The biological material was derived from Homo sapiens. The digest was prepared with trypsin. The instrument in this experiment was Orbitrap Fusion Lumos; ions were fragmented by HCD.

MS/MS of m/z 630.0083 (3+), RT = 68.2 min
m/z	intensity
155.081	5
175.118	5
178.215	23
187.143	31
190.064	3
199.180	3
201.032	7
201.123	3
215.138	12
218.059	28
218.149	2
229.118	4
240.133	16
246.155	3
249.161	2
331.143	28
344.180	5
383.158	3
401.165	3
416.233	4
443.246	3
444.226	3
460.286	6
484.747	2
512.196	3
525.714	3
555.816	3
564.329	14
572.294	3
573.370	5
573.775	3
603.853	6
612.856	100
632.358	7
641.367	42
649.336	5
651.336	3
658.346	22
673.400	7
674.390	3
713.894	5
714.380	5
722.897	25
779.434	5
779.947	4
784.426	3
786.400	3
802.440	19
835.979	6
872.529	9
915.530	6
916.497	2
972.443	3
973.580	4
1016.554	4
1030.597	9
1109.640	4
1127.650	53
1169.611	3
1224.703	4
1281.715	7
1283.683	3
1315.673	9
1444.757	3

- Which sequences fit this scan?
    GC(+57.02)LLYGPPGTGK(+114.04)TLLAR	98%

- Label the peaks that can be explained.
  {"y1": 175.12, "y2": 246.16, "y5": 573.37, "y7": 872.53, "y8": 973.58, "y9": 1030.60, "y10": 1127.65, "y10^2+": 564.33, "y11": 1224.70, "y11^2+": 612.86, "y12": 1281.72, "y12^2+": 641.37, "y13^2+": 722.90, "y14^2+": 779.43, "y15^2+": 835.98, "b2": 218.06, "b3": 331.14, "b4": 444.23, "y10-18": 1109.64, "y10-17^2+": 555.82, "y11-18^2+": 603.85, "y12-18^2+": 632.36, "y13-18^2+": 713.89, "y13-17^2+": 714.38, "a2": 190.06, "a4": 416.23, "int GP": 155.08, "int TL-28": 187.14, "int TL": 215.14}

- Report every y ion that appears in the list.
  y1, y2, y5, y7, y8, y9, y10, y11, y12, y13, y14 and y15.